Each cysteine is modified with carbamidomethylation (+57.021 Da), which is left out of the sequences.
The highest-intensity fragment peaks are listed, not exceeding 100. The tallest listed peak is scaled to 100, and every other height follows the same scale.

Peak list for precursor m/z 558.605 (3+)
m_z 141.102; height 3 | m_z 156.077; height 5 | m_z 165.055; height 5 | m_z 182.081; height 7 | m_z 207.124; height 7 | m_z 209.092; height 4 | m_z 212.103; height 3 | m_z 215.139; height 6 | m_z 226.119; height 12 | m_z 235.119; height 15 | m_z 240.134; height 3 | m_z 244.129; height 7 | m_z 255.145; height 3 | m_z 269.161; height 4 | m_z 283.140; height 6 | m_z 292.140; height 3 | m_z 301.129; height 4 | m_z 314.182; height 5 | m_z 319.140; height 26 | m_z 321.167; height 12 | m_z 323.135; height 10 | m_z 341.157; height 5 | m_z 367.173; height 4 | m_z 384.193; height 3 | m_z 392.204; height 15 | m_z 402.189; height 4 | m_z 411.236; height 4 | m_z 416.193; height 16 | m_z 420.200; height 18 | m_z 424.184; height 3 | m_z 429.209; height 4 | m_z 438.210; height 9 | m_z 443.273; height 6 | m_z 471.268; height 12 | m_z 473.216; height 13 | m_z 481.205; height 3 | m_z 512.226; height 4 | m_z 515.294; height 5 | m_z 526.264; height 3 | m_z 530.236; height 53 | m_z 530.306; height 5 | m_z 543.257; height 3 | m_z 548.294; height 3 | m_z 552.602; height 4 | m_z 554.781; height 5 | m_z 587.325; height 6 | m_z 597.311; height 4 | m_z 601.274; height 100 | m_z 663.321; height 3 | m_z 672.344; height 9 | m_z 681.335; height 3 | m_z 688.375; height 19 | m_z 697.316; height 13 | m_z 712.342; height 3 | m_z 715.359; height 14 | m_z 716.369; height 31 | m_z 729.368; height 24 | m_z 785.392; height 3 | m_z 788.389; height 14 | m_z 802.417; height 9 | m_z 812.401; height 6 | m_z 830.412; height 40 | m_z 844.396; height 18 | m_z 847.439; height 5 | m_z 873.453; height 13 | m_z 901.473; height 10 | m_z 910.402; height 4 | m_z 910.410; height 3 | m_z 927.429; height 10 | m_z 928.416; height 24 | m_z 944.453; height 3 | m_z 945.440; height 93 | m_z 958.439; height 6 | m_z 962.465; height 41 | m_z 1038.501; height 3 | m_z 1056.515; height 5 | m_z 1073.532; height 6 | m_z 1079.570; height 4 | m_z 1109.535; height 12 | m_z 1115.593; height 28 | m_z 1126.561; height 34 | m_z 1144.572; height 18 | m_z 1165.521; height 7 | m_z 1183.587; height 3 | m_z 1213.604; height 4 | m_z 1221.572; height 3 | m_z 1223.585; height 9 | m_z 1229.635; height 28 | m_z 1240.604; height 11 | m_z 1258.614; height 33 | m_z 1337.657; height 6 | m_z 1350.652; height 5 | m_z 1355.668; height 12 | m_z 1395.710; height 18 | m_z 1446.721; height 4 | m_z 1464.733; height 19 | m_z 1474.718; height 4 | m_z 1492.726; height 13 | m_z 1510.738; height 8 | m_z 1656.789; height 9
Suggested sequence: GGSRLSGTNDKAGGPHY
Confidence: secure, 99%
Alternative assignments: none in contention
Mods: none | Elemental formula: C69H108N24O25 | Calculated monoisotopic mass: 1672.7917 Da | Species: Caenorhabditis elegans | Observed mass: 1672.793 Da | Residues the ladder does not order: G1-L5, S6-T8
Labelled peaks: 182.081 y1, 207.124 int PH-28, 212.103 int GGP, 235.119 int PH, 244.129 int DK, 283.140 int AGGP, 292.140 int GPH, 301.129 y2-18, 314.182 int KAGG, 319.140 y2, 341.157 b4-17, 416.193 y3, 429.209 int NDKA, 443.273 a5, 471.268 b5, 473.216 y4, 530.236 y5, 552.602 precursor-18(3+), 597.311 b7-18, 601.274 y6, 688.375 a8, 712.342 y7-17, 716.369 b8, 729.368 y7, 802.417 a9, 812.401 b9-18, 830.412 b9, 844.396 y8, 927.429 b10-18, 928.416 b10-17, 945.440 b10, 958.439 y9, 1056.515 b11-17, 1073.532 b11, 1126.561 b12-18, 1144.572 b12, 1183.587 b13-18, 1240.604 b14-18, 1258.614 b14, 1337.657 b15-18, 1355.668 b15, 1464.733 a16, 1474.718 b16-18, 1492.726 b16

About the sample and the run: Organism(s): Caenorhabditis elegans. The sample: strain: syp-4::ha(ie29); gfp::cosa-1(meIs8); genotype: HA-tagged SYP-4, GFP-tagged COSA-1; material: meiotic nuclei from germline; time: young adult (48 hours after L1); medium: peptone-enriched nematode growth medium with E. coli OP50; treatment: bait: anti-HA antibody (SYP-4::HA); extract: anti-HA immunoprecipitation, in-gel digestion. Protein cleavage by chymotrypsin.